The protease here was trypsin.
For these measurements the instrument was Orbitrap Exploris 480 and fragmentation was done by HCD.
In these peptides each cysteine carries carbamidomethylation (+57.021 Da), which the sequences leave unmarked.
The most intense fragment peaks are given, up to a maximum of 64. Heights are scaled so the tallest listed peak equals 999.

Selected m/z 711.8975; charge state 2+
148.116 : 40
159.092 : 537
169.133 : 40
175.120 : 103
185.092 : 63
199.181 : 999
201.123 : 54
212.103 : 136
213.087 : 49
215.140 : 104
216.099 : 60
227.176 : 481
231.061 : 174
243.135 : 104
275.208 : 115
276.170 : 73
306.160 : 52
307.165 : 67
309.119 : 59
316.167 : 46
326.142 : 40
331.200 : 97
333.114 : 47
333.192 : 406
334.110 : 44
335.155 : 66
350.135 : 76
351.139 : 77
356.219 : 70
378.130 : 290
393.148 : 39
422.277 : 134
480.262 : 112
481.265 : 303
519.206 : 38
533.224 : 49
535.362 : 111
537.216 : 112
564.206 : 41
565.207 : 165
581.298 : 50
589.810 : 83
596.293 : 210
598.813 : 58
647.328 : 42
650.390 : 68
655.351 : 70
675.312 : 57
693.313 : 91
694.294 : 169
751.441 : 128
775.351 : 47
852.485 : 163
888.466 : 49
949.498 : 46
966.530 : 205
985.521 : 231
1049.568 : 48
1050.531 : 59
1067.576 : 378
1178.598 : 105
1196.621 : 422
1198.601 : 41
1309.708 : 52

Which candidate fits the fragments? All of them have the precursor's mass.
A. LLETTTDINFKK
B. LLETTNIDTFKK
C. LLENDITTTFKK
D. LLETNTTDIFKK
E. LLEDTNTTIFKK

Best fit: D
b and y ions that find a matching peak: 10 for A, 11 for B, 9 for C, 14 for D and 10 for E.

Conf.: high, 99%
Peak annotations: 199.18 (a2), 215.14 (internal LE-28), 216.10 (internal TN), 227.18 (b2), 243.14 (internal LE), 275.21 (y2), 276.17 (internal FK), 356.22 (b3), 422.28 (y3), 535.36 (y4), 589.81 (y10-18^2+), 598.81 (y10^2+), 650.39 (y5), 655.35 (y11^2+), 751.44 (y6), 852.49 (y7), 949.50 (y8-17), 966.53 (y8), 1049.57 (y9-18), 1067.58 (y9), 1196.62 (y10), 1309.71 (y11)